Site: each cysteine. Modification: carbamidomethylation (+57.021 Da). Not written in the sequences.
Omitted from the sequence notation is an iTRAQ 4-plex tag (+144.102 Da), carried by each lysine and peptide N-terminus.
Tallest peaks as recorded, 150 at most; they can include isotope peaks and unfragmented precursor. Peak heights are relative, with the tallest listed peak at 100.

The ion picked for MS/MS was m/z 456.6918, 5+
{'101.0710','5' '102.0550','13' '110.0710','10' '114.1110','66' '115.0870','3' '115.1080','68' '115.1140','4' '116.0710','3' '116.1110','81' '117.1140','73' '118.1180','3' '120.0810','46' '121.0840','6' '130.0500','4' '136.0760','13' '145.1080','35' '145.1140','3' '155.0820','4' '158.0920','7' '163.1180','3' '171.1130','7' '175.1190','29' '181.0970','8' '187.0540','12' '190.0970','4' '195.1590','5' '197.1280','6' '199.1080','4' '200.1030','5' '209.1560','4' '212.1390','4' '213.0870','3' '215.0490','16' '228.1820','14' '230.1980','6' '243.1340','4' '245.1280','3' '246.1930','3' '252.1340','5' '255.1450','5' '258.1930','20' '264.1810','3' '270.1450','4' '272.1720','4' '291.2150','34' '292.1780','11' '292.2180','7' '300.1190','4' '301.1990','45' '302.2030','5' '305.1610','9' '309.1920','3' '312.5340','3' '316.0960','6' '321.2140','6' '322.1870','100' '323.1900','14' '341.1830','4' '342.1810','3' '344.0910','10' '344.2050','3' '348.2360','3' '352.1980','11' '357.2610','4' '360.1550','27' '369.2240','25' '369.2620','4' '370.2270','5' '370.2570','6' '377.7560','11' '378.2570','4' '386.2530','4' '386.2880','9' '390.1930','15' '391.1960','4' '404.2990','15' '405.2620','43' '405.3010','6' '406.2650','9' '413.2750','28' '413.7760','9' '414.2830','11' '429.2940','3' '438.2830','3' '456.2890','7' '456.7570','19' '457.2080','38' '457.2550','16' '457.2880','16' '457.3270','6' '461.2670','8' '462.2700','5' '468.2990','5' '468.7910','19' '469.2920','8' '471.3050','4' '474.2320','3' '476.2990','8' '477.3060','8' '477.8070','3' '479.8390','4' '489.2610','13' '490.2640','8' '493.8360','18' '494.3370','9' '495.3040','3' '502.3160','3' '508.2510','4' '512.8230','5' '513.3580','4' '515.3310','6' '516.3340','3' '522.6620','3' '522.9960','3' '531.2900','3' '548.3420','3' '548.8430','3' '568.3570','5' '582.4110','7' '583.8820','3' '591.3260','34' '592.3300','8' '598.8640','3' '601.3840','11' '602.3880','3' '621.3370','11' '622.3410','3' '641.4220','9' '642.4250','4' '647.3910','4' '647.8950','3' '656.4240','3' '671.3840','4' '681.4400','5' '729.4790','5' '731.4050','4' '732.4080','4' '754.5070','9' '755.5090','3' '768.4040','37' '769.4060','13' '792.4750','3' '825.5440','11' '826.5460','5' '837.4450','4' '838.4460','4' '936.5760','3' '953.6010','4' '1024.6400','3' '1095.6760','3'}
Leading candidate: LFPVLKPTAAQALKPPR
How sure: high
Modified residues: only the fixed ones | Chemical formula: C100[13C]9H183N26[15N]3O23 | Monoisotopic mass: 2278.4255 Da | Mass error: -1.2 ppm | Matched intensity: 48% | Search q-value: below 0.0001 | From protein: Leucine rich repeat containing 37 (Lrrc37, A2A9H6) | Measured neutral mass: 2278.423 Da
Fragment ions:
Imm-Q 101.0710
reporter ion 114.1110
reporter ion 115.1080
reporter ion 115.1140
reporter ion 116.1110
reporter ion 117.1140
reporter ion+i 118.1180
Imm-F 120.0810
Imm-F+i 121.0840
intact tag 145.1080
y(1)-17 158.0920
y(1) 175.1190
a(1) 230.1980
internal PTA-18 252.1340
y(2)-17 255.1450
b(1) 258.1930
internal PTA 270.1450
y(2) 272.1720
y(4)(2+) 321.2140
internal PTAA 341.1830
y(3)-17 352.1980
y(3) 369.2240
y(3)+i 370.2270
y(5)(2+) 377.7560
y(5)(2+)+i 378.2570
b(2) 405.2620
b(2)+i 406.2650
y(6)(2+) 413.2750
y(6)(2+)+i 413.7760
internal ALK 457.3270
y(7)-17(2+) 468.7910
y(7)-17(2+)+i 469.2920
internal KPT 471.3050
b(6)(2+) 493.8360
b(6)(2+)+i 494.3370
b(3) 502.3160
y(8)(2+) 512.8230
y(12)(3+) 522.6620
y(12)(3+)+i 522.9960
y(9)(2+) 548.3420
y(9)(2+)+i 548.8430
internal PVLK 582.4110
b(8)-18(2+) 583.8820
y(10)(2+) 598.8640
b(4) 601.3840
b(4)+i 602.3880
y(4) 641.4220
y(4)+i 642.4250
y(11)(2+) 647.3910
y(11)(2+)+i 647.8950
y(5) 754.5070
y(5)+i 755.5090
y(6) 825.5440
y(6)+i 826.5460
y(7)-17 936.5760
y(7) 953.6010
y(8) 1024.6400
y(9) 1095.6760

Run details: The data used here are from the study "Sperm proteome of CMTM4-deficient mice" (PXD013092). Biological source: Mus musculus. Conditions of this sample: material: sperm; itraq mix: Cmtm4 knockout and wild type. The peptides result from digestion with trypsin. These spectra were measured on Q Exactive.